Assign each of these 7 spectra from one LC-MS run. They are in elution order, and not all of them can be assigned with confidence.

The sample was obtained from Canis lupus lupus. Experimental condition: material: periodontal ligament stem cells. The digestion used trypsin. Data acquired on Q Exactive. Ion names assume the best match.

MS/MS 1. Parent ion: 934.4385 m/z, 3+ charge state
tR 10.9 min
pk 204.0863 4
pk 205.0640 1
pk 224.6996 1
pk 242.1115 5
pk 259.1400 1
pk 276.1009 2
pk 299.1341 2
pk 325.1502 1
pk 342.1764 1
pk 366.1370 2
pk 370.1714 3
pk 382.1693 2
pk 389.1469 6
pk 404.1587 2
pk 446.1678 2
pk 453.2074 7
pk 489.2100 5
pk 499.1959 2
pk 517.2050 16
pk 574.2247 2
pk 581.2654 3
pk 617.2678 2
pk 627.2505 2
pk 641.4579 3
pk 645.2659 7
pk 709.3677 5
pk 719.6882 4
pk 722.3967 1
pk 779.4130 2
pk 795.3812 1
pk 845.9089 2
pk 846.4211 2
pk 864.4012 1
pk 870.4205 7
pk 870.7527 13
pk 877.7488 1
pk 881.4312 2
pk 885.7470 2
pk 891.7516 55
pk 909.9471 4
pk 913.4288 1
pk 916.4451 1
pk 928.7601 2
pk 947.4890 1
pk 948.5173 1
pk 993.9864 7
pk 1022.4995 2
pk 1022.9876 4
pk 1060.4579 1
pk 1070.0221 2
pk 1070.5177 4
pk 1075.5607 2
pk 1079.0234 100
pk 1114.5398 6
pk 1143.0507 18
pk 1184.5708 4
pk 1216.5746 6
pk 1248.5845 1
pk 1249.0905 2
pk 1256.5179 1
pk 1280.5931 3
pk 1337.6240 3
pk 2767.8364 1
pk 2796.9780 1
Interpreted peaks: 722.3967 y8, 779.4130 y9, 947.4890 y11, 1075.5607 y13, 709.3677 y16++, 795.3812 y18++, 845.9089 y19++, 881.4312 y20++, 909.9471 y21++, 993.9864 y23++, 1022.4995 y24++, 1079.0234 y25++, 1114.5398 y26++, 1143.0507 y27++, 1216.5746 y28++, 1280.5931 y30++, 891.7516 y31+++, 242.1115 b3, 299.1341 b4, 370.1714 b5, 517.2050 b6, 574.2247 b7, 645.2659 b8, 1070.0221 y25-H2O++, 1070.5177 y25-NH3++, 1184.5708 y28-CH4SO++, 453.2074 b6-CH4SO, 499.1959 b6-H2O, 581.2654 b8-CH4SO, 627.2505 b8-H2O, 342.1764 a5, 489.2100 a6, 617.2678 a8, 928.7601 p-NH3+++, 205.0640 int. M[+15.9949]G, 276.1009 int. GAM[+15.9949], 389.1469 int. P[+15.9949]GAM[+15.9949], 446.1678 int. P[+15.9949]GAM[+15.9949]G
Candidate: GAP[+15.9949]GAM[+15.9949]GAP[+15.9949]GPAGATGDRGEAGPAGPAGPAGPR (medium)
Observed mass: 2800.294 Da

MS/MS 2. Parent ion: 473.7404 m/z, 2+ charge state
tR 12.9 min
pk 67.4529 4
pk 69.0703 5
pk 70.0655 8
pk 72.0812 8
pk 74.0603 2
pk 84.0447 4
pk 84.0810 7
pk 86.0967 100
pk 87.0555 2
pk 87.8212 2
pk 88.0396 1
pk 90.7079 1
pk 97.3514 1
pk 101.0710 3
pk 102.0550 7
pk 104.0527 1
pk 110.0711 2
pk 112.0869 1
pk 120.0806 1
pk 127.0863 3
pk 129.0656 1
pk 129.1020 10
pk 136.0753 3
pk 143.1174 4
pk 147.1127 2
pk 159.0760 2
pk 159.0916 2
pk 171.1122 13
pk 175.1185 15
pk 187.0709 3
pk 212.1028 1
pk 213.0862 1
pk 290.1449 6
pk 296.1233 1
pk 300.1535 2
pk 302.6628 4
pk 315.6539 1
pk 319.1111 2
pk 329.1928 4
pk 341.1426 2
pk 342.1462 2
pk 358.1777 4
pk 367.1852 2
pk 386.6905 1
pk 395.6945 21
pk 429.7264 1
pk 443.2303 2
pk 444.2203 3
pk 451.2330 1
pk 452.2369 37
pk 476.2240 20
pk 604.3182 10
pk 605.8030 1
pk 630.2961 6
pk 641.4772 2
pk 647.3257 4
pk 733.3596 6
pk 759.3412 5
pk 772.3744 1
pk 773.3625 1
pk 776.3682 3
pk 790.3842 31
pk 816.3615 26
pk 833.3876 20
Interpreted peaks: 175.1185 y1, 290.1449 y2, 476.2240 y3, 647.3257 y4, 776.3682 y5, 833.3876 y6, 171.1122 b2, 300.1535 b3, 630.2961 y4-NH3, 315.6539 y4-NH3++, 759.3412 y5-NH3, 816.3615 y6-NH3, 143.1174 a2, 159.0760 int. GE-CO, 187.0709 int. GE, 84.0447 E-H2O immonium, 86.0967 L/I immonium, 88.0396 D immonium, 102.0550 E immonium, 112.0869 R-NH3 immonium, 159.0916 W immonium
Candidate: IGEK[+43.0058]WDR (fairly high)
Molecular formula: C41H63N13O13; Calculated monoisotopic mass: 945.4668 Da; Share of listed intensity explained: 54%; Bonds covered: 6 of 6; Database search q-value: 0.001; Observed mass: 945.466 Da

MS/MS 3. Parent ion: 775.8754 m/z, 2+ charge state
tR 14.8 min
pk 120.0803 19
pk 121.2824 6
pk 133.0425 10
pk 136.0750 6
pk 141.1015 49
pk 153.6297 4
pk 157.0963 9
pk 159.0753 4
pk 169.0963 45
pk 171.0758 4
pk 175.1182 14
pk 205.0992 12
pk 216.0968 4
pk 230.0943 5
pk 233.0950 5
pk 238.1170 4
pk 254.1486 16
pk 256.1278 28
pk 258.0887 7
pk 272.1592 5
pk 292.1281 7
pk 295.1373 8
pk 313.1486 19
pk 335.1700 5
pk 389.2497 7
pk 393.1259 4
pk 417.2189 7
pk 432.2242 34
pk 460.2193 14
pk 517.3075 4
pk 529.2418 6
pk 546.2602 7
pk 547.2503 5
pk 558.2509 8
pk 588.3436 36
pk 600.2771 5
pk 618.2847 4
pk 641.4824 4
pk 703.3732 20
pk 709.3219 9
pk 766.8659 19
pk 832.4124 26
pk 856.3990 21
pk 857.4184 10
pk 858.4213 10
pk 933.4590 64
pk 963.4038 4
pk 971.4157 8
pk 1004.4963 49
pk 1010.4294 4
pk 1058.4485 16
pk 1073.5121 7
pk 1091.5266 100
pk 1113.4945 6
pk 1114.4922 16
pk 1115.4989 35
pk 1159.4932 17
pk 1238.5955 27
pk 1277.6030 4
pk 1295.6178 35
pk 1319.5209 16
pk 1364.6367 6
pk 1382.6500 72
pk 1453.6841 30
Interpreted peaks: 175.1182 y1, 389.2497 y3, 517.3075 y4, 588.3436 y5, 703.3732 y6, 832.4124 y7, 933.4590 y8, 1004.4963 y9, 1091.5266 y10, 1238.5955 y11, 1295.6178 y12, 1382.6500 y13, 1453.6841 y14, 169.0963 b2, 256.1278 b3, 313.1486 b4, 460.2193 b5, 547.2503 b6, 618.2847 b7, 963.4038 b10, 1073.5121 y10-H2O, 1277.6030 y12-H2O, 1364.6367 y13-H2O, 238.1170 b3-H2O, 295.1373 b4-H2O, 529.2418 b6-H2O, 600.2771 b7-H2O, 141.1015 a2, 432.2242 a5, 766.8659 p-H2O++, 159.0753 int. AS, 216.0968 int. ASG, 292.1281 int. SGF, 120.0803 F immonium
Candidate: PASGFSATEDAQTLR (high)
Molecular formula: C65H103N19O25; Calculated monoisotopic mass: 1549.7372 Da; Share of listed intensity explained: 73%; Bonds covered: 13 of 14; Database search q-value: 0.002; Observed mass: 1549.736 Da

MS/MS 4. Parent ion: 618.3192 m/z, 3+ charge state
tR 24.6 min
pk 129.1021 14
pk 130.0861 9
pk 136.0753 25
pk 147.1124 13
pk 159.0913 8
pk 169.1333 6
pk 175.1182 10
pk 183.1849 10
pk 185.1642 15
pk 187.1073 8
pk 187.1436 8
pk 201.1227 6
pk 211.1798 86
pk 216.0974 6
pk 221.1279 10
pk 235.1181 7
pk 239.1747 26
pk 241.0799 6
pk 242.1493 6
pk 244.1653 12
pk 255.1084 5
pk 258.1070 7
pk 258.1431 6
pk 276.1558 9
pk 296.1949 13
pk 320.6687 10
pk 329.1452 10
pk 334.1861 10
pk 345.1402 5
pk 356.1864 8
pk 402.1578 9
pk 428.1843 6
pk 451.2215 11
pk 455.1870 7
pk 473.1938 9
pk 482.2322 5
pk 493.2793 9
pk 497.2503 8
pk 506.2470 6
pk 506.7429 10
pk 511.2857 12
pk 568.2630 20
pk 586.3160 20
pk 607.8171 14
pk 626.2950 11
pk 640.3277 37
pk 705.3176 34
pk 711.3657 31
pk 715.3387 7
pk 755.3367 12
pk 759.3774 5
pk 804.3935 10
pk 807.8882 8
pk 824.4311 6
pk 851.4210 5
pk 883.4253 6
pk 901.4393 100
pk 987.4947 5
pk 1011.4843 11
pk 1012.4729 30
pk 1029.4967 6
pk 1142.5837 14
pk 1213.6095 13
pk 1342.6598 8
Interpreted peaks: 147.1124 y1, 276.1558 y2, 568.2630 y4, 705.3176 y5, 804.3935 y6, 901.4393 y7, 451.2215 y7++, 1029.4967 y8, 1142.5837 y9, 1213.6095 y10, 1342.6598 y11, 807.8882 y14++, 239.1747 b2, 296.1949 b3, 511.2857 b5, 640.3277 b6, 711.3657 b7, 129.1021 y1-H2O, 130.0861 y1-NH3, 258.1431 y2-H2O, 883.4253 y7-H2O, 1011.4843 y8-H2O, 1012.4729 y8-NH3, 506.2470 y8-H2O++, 506.7429 y8-NH3++, 493.2793 b5-H2O, 211.1798 a2, 216.0974 int. SQ, 242.1493 int. LQ, 258.1070 int. QE, 329.1452 int. QEA, 334.1861 int. PVH, 345.1402 int. SQE, 402.1578 int. GSQE, 497.2503 int. PVHY, 626.2950 int. PVHYE, 755.3367 int. PVHYEE, 136.0753 Y immonium
Candidate: [+26.0157]-VLGSQEALQPVHYEEK (fairly high)
Calculated monoisotopic mass: 1851.9367 Da; Share of listed intensity explained: 75%; Bonds covered: 12 of 15; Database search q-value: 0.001; Observed mass: 1851.936 Da

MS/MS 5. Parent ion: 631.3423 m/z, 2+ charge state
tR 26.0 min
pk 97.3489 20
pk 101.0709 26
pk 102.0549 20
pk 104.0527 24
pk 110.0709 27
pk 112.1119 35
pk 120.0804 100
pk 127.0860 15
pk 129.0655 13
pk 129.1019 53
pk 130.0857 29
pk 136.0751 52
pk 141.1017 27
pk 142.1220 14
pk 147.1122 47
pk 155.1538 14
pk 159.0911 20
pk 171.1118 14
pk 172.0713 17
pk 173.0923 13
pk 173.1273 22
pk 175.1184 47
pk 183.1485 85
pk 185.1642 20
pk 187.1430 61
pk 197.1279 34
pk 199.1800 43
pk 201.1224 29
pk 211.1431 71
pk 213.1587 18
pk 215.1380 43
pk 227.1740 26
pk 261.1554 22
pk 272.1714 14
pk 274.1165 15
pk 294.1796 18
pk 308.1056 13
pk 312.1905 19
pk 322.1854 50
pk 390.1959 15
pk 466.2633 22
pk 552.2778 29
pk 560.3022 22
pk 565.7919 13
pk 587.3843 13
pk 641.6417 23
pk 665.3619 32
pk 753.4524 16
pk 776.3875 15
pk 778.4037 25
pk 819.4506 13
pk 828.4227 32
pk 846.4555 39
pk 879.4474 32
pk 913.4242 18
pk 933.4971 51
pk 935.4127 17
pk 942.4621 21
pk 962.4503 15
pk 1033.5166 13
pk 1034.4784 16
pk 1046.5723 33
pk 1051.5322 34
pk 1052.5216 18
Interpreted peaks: 147.1122 y1, 261.1554 y2, 390.1959 y3, 560.3022 y5, 778.4037 y7, 879.4474 y8, 1051.5322 y10, 211.1431 b2, 312.1905 b3, 129.1019 y1-H2O, 130.0857 y1-NH3, 1033.5166 y10-H2O, 294.1796 b3-H2O, 466.2633 b5-H2O, 112.1119 a1, 183.1485 a2, 102.0549 E immonium, 120.0804 F immonium
Candidate: [+26.0157]-LATATFAGIENK (fairly high)
Calculated monoisotopic mass: 1260.6714 Da; Share of listed intensity explained: 37%; Bonds covered: 8 of 11; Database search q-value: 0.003; Observed mass: 1260.670 Da

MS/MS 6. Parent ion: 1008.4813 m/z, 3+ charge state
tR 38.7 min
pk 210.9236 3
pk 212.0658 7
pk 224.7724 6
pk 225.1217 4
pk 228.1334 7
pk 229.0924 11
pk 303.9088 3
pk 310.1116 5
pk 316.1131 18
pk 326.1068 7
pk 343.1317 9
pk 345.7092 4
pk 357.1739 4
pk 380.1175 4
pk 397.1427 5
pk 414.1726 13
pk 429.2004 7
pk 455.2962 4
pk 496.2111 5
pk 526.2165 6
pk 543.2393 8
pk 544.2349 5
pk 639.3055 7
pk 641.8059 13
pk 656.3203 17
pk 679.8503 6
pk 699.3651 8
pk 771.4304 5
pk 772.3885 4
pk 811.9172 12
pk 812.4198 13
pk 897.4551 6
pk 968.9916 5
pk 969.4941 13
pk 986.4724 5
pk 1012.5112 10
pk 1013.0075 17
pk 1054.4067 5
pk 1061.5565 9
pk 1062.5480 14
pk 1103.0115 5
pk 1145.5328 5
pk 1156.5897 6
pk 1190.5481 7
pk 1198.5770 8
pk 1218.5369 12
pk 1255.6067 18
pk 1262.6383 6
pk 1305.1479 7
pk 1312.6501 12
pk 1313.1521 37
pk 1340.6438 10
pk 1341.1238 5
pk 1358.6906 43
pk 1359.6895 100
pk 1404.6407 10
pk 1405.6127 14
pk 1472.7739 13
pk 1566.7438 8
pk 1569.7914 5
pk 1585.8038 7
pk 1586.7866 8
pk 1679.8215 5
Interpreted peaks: 772.3885 y7, 1566.7438 y15, 1679.8215 y16, 1255.6067 y23++, 1305.1479 y24++, 1340.6438 y25++, 229.0924 b2, 343.1317 b3, 414.1726 b4, 212.0658 b2-NH3, 326.1068 b3-NH3, 397.1427 b4-NH3, 496.2111 b5-NH3
Candidate: NNNAVDC[+57.0215]SQVQIIASHSDSPLHSLETSV selected as M+1 (fairly high)
Molecular formula: C124H200N38O48S; Calculated monoisotopic mass: 3021.4098 Da; Share of listed intensity explained: 17%; Bonds covered: 7 of 27; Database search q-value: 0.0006; Observed mass: 3022.422 Da (M+1 peak)

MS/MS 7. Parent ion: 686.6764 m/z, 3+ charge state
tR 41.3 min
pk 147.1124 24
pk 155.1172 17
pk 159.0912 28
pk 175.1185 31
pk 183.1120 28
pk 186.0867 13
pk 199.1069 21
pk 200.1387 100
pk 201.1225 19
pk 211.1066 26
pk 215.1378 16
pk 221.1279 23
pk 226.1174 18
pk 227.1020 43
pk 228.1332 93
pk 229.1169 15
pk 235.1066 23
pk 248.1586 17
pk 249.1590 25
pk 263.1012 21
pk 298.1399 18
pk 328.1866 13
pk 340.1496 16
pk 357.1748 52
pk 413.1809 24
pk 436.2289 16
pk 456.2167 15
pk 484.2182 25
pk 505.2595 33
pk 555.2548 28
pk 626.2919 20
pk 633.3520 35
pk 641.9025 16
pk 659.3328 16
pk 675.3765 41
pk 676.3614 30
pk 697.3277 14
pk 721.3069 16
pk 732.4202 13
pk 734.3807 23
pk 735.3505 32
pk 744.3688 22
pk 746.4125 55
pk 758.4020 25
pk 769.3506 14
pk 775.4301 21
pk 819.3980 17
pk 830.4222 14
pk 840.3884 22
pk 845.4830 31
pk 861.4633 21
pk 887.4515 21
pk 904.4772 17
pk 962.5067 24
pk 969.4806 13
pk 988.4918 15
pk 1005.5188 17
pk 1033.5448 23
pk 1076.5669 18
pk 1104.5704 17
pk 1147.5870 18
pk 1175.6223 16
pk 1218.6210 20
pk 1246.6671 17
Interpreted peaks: 147.1124 y1, 248.1586 y2, 505.2595 y4, 676.3614 y5, 775.4301 y6, 904.4772 y7, 1005.5188 y8, 1076.5669 y9, 1147.5870 y10, 1218.6210 y11, 228.1332 b2, 357.1748 b3, 769.3506 b6, 840.3884 b7, 659.3328 y5-NH3, 758.4020 y6-NH3, 887.4515 y7-NH3, 988.4918 y8-NH3, 211.1066 b2-NH3, 340.1496 b3-NH3, 200.1387 a2, 199.1069 int. EP-CO, 201.1225 int. EV-CO, 227.1020 int. EP, 229.1169 int. EV, 413.1809 int. PEW, 484.2182 int. PEWA, 555.2548 int. PEWAA, 626.2919 int. PEWAAA, 159.0912 W immonium
Candidate: NLEPEWAAAATEVK[+43.0058]EQTK (fairly high)
Molecular formula: C89H140N24O32; Calculated monoisotopic mass: 2057.0065 Da; Share of listed intensity explained: 53%; Bonds covered: 13 of 17; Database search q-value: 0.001; Observed mass: 2057.007 Da